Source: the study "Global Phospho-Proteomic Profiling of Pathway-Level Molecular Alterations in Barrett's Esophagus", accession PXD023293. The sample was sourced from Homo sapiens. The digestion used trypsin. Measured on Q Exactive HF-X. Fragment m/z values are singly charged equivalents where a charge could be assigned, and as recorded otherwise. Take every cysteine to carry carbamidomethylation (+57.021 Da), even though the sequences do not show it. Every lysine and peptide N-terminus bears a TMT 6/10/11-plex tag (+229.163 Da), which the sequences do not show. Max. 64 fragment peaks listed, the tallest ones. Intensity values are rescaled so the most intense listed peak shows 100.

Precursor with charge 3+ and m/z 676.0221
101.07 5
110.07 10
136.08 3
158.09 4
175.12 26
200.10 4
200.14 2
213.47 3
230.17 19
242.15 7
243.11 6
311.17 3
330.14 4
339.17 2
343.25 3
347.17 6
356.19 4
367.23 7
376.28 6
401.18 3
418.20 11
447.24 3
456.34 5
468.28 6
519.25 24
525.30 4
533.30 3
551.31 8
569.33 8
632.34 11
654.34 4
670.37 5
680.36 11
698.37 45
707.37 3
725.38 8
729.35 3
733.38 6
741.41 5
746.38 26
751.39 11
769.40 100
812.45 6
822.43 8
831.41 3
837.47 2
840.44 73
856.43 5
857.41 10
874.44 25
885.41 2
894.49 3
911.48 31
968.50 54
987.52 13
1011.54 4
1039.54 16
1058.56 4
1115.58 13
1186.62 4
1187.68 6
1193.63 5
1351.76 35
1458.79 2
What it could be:
* HTTEAAAGALQNITAGDR (0.99)
Mods: only the fixed ones; Elemental formula: C81[13C]4H141N26[15N]O30; Theoretical neutral mass: 2025.0442 Da; Precursor error: +0.1 ppm; Source protein: Plakophilin-3 (PKP3, Q9Y446); Protein's organism: Homo sapiens; Observed mass: 2025.044 Da; Stretches of unproven order: G16-D17
Peak annotations:
  175.12 y1
  347.17 y3
  418.20 y4
  519.25 y5
  632.34 y6
  746.38 y7
  874.44 y8
  987.52 y9
  1058.56 y10
  1115.58 y11
  1186.62 y12
  367.23 b1
  468.28 b2
  569.33 b3
  698.37 b4
  769.40 b5
  840.44 b6
  911.48 b7
  968.50 b8
  1039.54 b9
  158.09 y1-NH3
  330.14 y3-NH3
  401.18 y4-NH3
  729.35 y7-NH3
  856.43 y8-H2O
  857.41 y8-NH3
  551.31 b3-H2O
  680.36 b4-H2O
  751.39 b5-H2O
  822.43 b6-H2O
  447.24 b7-H2O^2+
  670.37 a4
  741.41 a5
  812.45 a6
  1011.54 a9
  200.10 internal AAG
  242.15 internal LQ
  243.11 internal QN
  356.19 internal LQN
  101.07 Q immonium
  110.07 H immonium
  230.17 tag ion